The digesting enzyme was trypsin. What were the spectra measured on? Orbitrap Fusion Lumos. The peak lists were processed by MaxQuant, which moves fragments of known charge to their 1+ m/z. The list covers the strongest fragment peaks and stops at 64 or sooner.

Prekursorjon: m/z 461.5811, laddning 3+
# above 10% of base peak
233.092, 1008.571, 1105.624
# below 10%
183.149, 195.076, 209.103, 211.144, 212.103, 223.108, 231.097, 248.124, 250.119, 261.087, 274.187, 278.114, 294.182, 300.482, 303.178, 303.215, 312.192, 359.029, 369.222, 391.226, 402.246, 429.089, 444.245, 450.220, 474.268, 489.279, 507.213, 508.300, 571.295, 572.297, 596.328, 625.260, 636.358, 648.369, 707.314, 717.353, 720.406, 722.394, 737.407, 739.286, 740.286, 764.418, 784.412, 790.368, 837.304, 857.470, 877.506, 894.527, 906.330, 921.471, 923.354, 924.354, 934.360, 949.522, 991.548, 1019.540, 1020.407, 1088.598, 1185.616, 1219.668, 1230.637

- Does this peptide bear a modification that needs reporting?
  No, none.

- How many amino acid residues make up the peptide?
  11 residues.

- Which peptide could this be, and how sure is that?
  * YNPNIQQRPPR	99%

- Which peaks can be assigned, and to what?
  369.222 y3, 391.226 y6^2, 894.527 y7, 1008.571 y8, 1105.624 y9, 1219.668 y10, 278.114 b2, 508.300 y4-NH3, 636.358 y5-NH3, 764.418 y6-NH3, 877.506 y7-NH3, 991.548 y8-NH3, 1088.598 y9-NH3, 261.087 b2-NH3, 250.119 a2, 212.103 internal-NP, 737.407 internal-PNIQQR

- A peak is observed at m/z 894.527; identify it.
  m/z: 894.527 | Ion: y7 | Description: the last 7 residues (IQQRPPR), charge 1+

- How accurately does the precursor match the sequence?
  Compared with the calculated m/z (461.5811), the error amounts to 0.0 ppm.

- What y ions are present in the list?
  y3, y6, y7, y8, y9 and y10.